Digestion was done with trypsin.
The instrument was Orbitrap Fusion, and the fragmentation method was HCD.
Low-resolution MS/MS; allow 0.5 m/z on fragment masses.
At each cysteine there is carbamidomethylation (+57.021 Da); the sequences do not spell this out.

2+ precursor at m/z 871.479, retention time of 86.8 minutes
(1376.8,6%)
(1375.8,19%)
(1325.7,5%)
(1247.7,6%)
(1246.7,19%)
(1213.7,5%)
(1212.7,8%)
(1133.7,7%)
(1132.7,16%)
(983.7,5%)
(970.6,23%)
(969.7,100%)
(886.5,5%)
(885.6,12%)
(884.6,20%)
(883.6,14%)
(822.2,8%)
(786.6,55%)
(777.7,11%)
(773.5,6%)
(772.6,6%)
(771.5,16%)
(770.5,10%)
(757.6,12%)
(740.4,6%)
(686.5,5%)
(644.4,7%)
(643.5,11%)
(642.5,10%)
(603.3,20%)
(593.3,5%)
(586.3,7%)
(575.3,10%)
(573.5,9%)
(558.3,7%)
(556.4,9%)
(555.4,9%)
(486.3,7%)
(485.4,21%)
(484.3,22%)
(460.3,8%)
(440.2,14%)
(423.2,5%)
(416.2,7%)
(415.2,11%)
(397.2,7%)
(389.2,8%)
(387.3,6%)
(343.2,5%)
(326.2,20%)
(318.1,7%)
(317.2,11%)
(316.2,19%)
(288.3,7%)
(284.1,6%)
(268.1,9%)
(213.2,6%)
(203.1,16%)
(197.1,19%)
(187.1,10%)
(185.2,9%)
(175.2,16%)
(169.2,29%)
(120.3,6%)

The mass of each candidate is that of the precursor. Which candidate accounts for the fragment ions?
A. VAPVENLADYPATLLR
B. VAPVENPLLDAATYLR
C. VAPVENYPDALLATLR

VAPVENYPDALLATLR, listed as C. For the b and y ions, the match counts are 9 for A, 8 for B and 16 for C.

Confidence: 99%
Ions assigned:
- 175.2: y1
- 268.1: b3
- 288.3: y2
- 389.2: y3
- 460.3: y4
- 555.4: y5-H2O
- 556.4: y5-NH3
- 573.5: y5
- 593.3: b6-NH3
- 686.5: y6
- 757.6: y7
- 786.6: y14(2+)
- 822.2: y15(2+)
- 969.7: y9
- 970.6: y9 M+1
- 1132.7: y10
- 1133.7: y10 M+1
- 1246.7: y11
- 1247.7: y11 M+1
- 1325.7: a13
- 1375.8: y12
- 1376.8: y12 M+1